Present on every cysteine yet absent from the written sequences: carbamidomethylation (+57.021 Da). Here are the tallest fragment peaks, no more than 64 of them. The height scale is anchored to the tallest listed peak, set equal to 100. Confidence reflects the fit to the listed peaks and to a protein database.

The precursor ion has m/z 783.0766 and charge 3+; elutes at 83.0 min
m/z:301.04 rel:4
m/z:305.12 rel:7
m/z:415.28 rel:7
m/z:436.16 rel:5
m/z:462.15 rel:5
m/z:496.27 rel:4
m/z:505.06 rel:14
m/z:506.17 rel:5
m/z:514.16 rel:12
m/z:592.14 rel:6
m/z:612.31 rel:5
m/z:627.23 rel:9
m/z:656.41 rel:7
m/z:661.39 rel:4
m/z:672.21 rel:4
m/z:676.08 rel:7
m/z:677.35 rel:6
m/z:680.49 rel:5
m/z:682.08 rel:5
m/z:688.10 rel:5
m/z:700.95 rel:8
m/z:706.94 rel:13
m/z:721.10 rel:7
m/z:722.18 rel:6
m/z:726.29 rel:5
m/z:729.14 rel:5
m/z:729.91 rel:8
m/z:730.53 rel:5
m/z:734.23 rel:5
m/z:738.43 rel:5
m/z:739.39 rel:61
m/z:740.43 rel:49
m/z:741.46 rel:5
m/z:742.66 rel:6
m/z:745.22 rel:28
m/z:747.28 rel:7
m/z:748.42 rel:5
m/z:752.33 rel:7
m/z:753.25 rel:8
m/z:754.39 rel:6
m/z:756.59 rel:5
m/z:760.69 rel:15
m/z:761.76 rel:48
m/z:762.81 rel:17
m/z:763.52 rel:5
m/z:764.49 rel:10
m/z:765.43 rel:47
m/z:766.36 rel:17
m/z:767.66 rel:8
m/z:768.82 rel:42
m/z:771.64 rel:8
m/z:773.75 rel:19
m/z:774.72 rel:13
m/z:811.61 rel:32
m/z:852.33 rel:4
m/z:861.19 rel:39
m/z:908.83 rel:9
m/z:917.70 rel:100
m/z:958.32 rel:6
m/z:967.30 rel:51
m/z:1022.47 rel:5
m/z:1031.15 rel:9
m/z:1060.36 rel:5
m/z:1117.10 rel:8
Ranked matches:
  (+43.01)-ADGQVLVYHDIIGHGVERTPK | 0.80
  something unlisted | 0.20
Assigned peaks: 415.28: b(4), 496.27: b(5)-H2O, 514.16: b(5), 627.23: b(6), 661.39: y(12)²⁺, 706.94: y(19)³⁺, 726.29: b(7), 729.91: y(13)²⁺, 745.22: y(20)³⁺, 811.61: y(14)²⁺, 861.19: y(15)²⁺, 917.70: y(16)²⁺, 967.30: y(17)²⁺, 1031.15: y(18)²⁺, 1117.10: y(20)²⁺

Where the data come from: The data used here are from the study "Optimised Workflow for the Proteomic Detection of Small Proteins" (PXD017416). The sample analysed here came from Bacillus subtilis subsp. subtilis str. 168. The peptides result from digestion with trypsin. Fragmentation by CID. MS2 resolution: low (0.5 m/z tolerance).